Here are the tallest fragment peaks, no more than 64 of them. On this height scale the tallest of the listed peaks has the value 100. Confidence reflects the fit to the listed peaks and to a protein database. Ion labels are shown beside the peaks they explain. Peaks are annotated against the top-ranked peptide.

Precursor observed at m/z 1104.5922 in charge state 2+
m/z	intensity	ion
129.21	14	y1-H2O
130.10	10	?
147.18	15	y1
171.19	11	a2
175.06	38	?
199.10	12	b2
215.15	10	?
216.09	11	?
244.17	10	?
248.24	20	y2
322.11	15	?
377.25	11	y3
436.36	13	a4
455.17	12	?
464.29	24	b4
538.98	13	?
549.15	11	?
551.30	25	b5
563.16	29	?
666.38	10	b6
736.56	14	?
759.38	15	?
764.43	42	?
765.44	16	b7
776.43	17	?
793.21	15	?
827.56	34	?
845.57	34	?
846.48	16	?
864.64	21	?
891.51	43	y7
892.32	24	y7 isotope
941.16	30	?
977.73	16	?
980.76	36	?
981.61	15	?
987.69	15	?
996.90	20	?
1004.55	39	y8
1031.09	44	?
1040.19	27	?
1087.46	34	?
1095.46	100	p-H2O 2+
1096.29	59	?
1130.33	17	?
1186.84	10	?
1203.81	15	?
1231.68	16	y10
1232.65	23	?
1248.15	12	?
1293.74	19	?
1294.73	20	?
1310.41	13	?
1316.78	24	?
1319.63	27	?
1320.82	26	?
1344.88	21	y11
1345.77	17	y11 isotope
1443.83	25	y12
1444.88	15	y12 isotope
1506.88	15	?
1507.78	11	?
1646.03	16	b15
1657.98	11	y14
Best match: VVQHSN[+0.9840]VVINLIGRDWETK - 95%
Modified residues: deamidation on N6
Formula: C98H158N28O30
Calculated monoisotopic mass: 2207.1699 Da
Precursor error: -0.0 ppm
Matched intensity: 36%
Protein match: NADH dehydrogenase [ubiquinone] 1 alpha subcomplex subunit 9, mitochondrial (NDUFA9, Q16795)
Species: Homo sapiens
Observed mass: 2207.170 Da

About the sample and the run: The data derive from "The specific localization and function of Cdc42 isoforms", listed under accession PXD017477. Sample from Homo sapiens. Sample details: strain: HEK; material: cell lysate; extract: GFP-Trap immunoprecipitation, on-bead trypsin/LysC digest; time: 2 days after transfection. Digest: trypsin. Fragment spectra were generated by HCD and measured on Orbitrap Fusion. Fragments were measured at unit resolution, so match them within 0.5 m/z.